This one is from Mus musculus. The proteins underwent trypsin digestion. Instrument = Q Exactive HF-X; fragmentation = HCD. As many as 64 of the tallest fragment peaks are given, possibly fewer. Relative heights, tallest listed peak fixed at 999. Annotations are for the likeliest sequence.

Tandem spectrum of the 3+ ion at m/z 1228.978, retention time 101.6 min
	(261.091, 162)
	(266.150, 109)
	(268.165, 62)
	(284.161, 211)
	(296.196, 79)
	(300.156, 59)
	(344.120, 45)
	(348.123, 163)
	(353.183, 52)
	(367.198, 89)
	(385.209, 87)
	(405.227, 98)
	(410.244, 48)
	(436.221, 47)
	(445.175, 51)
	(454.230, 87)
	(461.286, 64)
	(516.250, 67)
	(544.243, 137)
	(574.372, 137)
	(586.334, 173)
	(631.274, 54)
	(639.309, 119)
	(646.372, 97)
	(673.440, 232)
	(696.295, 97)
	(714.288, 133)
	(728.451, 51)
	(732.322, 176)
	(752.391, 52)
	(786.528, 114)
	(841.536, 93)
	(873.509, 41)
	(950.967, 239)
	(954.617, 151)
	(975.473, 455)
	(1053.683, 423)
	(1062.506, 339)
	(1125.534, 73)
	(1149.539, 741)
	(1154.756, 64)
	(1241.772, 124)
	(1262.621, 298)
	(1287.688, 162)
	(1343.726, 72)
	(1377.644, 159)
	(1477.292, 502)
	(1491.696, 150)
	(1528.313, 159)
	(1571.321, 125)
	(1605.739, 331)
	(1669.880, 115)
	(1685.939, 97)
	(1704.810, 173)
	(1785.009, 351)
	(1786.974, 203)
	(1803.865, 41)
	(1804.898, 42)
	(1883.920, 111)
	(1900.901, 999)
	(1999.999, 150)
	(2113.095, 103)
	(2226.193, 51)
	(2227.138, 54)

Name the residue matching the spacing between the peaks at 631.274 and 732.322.
Gap of 101.048 observed, consistent with residue mass 101.048 for threonine (T).

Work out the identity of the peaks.
405.227 is y3 | 646.372 is y5 | 975.473 is y8 | 1062.506 is y9 | 1149.539 is y10 | 1262.621 is y11 | 1377.644 is y12 | 1491.696 is y13 | 1605.739 is y14 | 1704.810 is y15 | 1803.865 is y16 | 1900.901 is y17 | 950.967 is y17^2 | 1999.999 is y18 | 2113.095 is y19 | 2226.193 is y20 | 1343.726 is y24^2 | 1477.292 is y27^2 | 261.091 is b2 | 348.123 is b3 | 445.175 is b4 | 544.243 is b5 | 631.274 is b6 | 732.322 is b7 | 1685.939 is b16 | 1785.009 is b17 | 1883.920 is y17-NH3 | 516.250 is a5 | 266.150 is int SPV-H2O | 268.165 is int PAV | 284.161 is int SPV | 296.196 is int VPV | 344.120 is int NND | 385.209 is int PVST | 461.286 is int LPLH | 574.372 is int PLHLL | 639.309 is int PVVNND | 673.440 is int PLHLLV

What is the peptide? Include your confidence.
MESPVSTPAVLPLHLLVPVVNNDISSPCEQIMVR - 99%

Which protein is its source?
Zinc finger protein 609 (Znf609, Q8BZ47), residues 250 to 283 (shared; other genes: 1).

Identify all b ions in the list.
b2, b3, b4, b5, b6, b7, b16 and b17.

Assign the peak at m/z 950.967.
m/z 950.967 is assigned as y17^2, that is, the last 17 residues (PVVNNDISSPCEQIMVR), charge 2+.